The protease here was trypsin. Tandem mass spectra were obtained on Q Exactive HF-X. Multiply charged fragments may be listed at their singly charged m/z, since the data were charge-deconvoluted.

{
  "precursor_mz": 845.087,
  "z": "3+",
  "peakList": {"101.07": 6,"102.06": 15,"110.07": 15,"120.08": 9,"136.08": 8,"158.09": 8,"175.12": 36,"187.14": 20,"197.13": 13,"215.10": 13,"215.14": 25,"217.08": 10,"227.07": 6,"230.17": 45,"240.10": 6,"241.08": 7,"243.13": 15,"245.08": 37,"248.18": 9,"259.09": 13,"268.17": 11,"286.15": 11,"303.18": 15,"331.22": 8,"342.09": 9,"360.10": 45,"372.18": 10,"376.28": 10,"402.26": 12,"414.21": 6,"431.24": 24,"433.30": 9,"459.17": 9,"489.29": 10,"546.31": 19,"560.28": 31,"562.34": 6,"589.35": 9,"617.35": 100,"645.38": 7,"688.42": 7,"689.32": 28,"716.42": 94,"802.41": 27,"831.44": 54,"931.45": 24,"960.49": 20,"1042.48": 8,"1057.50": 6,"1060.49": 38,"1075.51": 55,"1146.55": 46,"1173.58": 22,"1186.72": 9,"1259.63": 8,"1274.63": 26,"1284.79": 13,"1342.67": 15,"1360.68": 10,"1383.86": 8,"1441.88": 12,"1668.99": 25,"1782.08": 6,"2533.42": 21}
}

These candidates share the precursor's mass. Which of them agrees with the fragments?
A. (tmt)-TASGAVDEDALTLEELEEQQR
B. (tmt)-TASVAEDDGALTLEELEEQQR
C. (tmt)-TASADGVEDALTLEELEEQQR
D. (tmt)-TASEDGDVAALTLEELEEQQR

Best fit: A
b and y ions that find a matching peak: 22 for A, 17 for B, 19 for C and 17 for D.

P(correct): 0.99
Explained peaks: 101.07 [Imm-Q], 102.06 [Imm-E], 158.09 [y1-NH3], 175.12 [y1], 187.14 [int. LT-CO], 197.13 [int. LT-H2O], 215.10 [int. VD], 215.14 [int. LT], 217.08 [int. DE-CO], 227.07 [int. DE-H2O], 230.17 [tag ion], 241.08 [int. EE-H2O], 243.13 [int. LE], 245.08 [int. DE], 259.09 [int. EE], 286.15 [y2-NH3], 303.18 [y2], 331.22 [b1], 342.09 [int. DED-H2O], 360.10 [int. DED], 372.18 [int. LEE], 402.26 [b2], 414.21 [y3-NH3], 431.24 [y3], 459.17 [int. VDED], 489.29 [b3], 546.31 [b4], 560.28 [y4], 589.35 [a5], 617.35 [b5], 688.42 [a6], 689.32 [y5], 716.42 [b6], 802.41 [y6], 831.44 [b7], 931.45 [y7], 960.49 [b8], 1042.48 [y8-H2O], 1057.50 [b9-H2O], 1060.49 [y8], 1075.51 [b9], 1146.55 [b10], 1173.58 [y9], 1259.63 [b11], 1274.63 [y10], 1342.67 [b12-H2O], 1360.68 [b12]